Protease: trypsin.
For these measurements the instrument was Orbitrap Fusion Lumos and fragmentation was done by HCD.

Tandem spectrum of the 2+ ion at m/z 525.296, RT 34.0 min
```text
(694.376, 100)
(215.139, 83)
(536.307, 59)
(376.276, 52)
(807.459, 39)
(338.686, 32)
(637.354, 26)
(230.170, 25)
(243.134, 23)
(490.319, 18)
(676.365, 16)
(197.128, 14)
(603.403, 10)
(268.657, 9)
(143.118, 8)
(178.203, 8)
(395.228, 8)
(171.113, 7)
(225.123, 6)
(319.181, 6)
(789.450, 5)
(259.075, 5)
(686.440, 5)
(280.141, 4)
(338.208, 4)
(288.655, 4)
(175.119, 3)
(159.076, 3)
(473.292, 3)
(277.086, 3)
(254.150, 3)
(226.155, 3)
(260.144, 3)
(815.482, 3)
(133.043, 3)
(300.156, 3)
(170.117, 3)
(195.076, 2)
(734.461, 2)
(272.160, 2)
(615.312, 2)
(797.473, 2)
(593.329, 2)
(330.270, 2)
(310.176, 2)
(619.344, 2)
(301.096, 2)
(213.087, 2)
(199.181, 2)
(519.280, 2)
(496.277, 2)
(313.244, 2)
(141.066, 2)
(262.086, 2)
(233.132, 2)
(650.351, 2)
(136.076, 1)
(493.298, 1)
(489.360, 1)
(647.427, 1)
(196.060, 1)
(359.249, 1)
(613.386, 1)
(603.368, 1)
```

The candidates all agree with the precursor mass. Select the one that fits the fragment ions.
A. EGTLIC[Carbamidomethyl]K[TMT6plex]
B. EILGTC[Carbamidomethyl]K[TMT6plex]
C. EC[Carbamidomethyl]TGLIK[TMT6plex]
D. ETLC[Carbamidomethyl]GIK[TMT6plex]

B: EILGTC[Carbamidomethyl]K[TMT6plex]. Per candidate, the matched b and y ions number 2 for A, 6 for B, 2 for C and 2 for D.

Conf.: 99%
Fragment annotation: 133.043 is Imm-C(cam), 141.066 is internal-GT-H2O, 143.118 is internal-LG-CO, 159.076 is internal-GT, 171.113 is internal-LG, 215.139 is a2, 225.123 is b2-H2O, 230.170 is intact tag, 243.134 is b2, 254.150 is internal-LGT-H2O, 262.086 is internal-TC[Carbamidomethyl], 272.160 is internal-LGT, 338.208 is b3-H2O, 338.686 is y4-H2O²⁺, 359.249 is y1-NH3, 376.276 is y1, 395.228 is b4-H2O, 496.277 is b5-H2O, 519.280 is y2-NH3, 536.307 is y2, 619.344 is y3-H2O, 637.354 is y3, 676.365 is y4-H2O, 694.376 is y4, 789.450 is y5-H2O, 807.459 is y5